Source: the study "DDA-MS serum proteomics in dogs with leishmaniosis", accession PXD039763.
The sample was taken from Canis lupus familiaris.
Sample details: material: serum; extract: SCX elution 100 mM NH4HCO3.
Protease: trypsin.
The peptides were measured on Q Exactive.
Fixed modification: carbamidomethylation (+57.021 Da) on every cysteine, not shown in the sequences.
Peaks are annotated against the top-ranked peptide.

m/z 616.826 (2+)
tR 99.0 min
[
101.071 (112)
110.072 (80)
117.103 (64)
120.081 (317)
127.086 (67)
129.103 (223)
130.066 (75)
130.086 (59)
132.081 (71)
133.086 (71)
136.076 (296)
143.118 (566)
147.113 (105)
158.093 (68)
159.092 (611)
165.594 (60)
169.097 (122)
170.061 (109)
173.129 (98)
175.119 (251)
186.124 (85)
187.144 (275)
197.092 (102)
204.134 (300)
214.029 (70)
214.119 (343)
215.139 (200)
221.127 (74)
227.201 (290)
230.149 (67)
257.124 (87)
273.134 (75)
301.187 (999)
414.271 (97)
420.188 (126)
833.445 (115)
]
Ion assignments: 147.113 [y1 +K] | 204.134 [y2 +G] | 301.187 [y3 +P] | 414.271 [y4 +L] | 833.445 [y7 +YQQ] | 214.119 [b2 +VN] | 129.103 [y1-18] | 130.086 [y1-17] | 197.092 [b2-17] | 186.124 [a2] | 257.124 [internal QQ] | 420.188 [internal YQQ] | 101.071 [imm Q] | 136.076 [imm Y] | 159.092 [imm W]
Candidate: VNWYQQLPGK 0.99
Monoisotopic mass: 1231.6350 Da | Explained intensity: 54% | Cleavages seen: 6 of 9 | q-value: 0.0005 | Order not shown by the fragments: V1-N2, Y4-Q6